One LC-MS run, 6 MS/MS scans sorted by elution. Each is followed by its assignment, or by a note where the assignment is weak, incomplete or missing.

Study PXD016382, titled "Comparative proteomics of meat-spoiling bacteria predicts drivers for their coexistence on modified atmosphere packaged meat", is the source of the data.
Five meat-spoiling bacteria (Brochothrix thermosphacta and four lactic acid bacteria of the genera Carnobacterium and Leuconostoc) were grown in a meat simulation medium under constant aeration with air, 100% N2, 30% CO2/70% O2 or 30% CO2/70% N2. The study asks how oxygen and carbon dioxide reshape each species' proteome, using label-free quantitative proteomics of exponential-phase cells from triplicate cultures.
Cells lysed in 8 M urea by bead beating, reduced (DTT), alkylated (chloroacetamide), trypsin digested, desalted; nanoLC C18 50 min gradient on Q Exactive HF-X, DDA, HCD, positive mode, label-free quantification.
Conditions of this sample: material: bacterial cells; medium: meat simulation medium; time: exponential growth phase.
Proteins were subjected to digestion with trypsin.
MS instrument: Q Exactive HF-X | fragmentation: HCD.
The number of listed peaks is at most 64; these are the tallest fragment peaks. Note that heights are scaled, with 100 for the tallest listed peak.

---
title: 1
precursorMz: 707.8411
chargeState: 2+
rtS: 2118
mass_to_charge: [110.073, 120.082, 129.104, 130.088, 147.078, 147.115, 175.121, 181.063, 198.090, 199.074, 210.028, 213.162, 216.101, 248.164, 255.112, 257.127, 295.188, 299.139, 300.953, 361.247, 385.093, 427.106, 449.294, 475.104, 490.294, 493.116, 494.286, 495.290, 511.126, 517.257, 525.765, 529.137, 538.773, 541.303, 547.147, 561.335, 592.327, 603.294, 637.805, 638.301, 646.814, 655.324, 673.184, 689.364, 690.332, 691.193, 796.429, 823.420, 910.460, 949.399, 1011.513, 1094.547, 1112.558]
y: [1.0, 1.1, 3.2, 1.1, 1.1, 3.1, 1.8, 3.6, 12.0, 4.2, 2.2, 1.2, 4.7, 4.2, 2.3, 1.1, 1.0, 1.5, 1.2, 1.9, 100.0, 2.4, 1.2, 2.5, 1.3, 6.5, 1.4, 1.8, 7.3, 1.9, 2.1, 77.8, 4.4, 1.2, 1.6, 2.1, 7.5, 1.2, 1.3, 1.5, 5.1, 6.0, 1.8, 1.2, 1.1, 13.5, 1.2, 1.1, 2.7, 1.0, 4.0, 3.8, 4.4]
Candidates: unassigned
Neutral mass: 1413.668 Da

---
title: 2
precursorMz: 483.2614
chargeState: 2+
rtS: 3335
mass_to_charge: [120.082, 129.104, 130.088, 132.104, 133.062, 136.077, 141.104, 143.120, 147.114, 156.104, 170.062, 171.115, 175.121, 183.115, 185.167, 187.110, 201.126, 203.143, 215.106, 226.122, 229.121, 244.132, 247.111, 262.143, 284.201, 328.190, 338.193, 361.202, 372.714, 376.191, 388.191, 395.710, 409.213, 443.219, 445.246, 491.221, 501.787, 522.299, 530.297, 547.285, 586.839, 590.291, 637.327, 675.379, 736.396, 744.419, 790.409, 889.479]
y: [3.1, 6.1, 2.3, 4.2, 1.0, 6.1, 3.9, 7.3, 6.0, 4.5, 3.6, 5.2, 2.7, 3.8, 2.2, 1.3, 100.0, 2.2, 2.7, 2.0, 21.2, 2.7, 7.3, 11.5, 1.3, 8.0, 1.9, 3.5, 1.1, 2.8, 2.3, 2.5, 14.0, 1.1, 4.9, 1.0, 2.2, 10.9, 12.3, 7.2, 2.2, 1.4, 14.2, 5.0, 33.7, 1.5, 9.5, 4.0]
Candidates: unidentified
Neutral mass: 964.508 Da

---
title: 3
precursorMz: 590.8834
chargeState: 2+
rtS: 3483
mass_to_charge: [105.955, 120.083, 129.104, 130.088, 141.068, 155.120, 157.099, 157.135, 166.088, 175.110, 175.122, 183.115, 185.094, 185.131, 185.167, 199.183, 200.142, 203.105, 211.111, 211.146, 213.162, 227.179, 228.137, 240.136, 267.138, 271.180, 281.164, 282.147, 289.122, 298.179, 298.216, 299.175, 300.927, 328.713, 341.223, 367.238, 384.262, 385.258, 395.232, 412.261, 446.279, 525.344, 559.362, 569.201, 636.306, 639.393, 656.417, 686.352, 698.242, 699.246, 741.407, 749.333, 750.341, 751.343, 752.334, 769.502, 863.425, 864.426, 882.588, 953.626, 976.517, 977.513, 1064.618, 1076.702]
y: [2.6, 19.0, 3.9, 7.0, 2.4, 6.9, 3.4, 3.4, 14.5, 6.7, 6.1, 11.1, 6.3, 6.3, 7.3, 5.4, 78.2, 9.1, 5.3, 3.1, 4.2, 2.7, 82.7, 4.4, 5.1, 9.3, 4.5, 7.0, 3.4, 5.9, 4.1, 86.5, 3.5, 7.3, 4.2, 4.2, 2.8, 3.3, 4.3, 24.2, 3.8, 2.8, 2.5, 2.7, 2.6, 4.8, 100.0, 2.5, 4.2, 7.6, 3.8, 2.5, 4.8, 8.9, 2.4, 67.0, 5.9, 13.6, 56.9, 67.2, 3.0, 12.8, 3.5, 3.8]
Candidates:
1. NLAILPIGTIR (high)
Neutral mass: 1179.752 Da
Marked peaks: int LA-CO 157.135; y1 175.122; int LA 185.131; int IL-CO 199.183; a2 200.142; b2-NH3 211.111; int LP 211.146; int IL 227.179; b2 228.137; a3 271.180; b3-H2O 281.164; b3-NH3 282.147; int LAI 298.216; b3 299.175; y6^2+ 328.713; a4 384.262; y7^2+ 385.258; b4-NH3 395.232; b4 412.261; y4 446.279; b5 525.344; y5 559.362; y6-NH3 639.393; y6 656.417; y7 769.502; y8 882.588; y9 953.626

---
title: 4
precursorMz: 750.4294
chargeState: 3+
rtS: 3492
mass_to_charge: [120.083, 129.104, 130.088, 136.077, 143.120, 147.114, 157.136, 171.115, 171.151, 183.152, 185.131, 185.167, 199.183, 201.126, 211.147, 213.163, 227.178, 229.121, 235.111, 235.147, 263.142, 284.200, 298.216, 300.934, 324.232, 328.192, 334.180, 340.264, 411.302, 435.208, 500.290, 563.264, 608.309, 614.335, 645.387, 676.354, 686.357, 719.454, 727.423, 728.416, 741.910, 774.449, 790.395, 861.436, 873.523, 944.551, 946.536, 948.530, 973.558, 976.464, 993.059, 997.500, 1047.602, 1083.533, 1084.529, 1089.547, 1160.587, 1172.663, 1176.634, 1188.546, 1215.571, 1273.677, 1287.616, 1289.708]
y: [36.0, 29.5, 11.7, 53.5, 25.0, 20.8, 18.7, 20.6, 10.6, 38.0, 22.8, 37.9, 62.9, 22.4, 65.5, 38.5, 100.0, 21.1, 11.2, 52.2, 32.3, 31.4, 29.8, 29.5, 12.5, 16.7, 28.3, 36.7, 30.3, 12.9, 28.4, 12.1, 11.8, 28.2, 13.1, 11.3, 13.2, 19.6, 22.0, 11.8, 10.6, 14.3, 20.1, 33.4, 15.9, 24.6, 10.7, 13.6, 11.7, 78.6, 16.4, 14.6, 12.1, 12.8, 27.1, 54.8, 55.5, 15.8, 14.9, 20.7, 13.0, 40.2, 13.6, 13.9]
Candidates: none found
Neutral mass: 2248.266 Da

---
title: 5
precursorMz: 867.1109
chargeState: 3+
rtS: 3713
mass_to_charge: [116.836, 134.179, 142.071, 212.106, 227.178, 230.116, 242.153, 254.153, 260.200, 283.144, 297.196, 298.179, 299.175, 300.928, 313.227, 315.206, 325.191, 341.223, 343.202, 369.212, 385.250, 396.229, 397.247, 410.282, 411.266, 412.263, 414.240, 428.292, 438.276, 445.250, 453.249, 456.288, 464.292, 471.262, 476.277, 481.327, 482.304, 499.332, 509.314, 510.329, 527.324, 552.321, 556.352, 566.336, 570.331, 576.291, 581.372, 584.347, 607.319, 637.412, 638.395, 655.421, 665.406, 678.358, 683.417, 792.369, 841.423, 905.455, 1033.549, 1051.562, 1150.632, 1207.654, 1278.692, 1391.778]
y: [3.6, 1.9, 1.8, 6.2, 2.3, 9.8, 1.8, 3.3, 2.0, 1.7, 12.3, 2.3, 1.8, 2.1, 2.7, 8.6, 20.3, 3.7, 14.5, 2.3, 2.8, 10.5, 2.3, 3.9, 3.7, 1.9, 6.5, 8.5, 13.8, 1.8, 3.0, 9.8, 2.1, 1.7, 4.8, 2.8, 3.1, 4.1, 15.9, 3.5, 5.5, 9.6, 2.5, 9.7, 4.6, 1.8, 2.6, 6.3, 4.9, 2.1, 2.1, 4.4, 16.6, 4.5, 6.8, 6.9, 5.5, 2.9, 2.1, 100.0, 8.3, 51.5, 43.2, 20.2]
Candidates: no reliable match
Neutral mass: 2598.311 Da

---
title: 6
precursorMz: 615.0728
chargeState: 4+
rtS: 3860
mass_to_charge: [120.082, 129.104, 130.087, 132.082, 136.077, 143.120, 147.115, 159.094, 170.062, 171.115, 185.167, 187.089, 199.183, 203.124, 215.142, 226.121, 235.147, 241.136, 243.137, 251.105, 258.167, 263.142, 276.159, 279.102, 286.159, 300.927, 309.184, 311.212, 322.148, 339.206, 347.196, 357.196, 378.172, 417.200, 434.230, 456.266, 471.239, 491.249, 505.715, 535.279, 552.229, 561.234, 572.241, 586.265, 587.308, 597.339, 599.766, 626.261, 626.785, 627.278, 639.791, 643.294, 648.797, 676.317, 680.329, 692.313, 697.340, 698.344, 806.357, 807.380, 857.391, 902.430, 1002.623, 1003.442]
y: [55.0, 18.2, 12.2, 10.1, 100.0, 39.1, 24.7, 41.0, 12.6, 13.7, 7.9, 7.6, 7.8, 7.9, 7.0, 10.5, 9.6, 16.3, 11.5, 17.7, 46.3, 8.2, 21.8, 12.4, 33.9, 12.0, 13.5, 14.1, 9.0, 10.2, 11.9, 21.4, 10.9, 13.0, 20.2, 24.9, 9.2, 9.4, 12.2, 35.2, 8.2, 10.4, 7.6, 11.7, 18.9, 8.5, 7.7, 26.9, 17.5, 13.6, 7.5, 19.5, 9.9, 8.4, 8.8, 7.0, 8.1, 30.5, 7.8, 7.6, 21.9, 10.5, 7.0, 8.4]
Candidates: no reliable match
Neutral mass: 2456.262 Da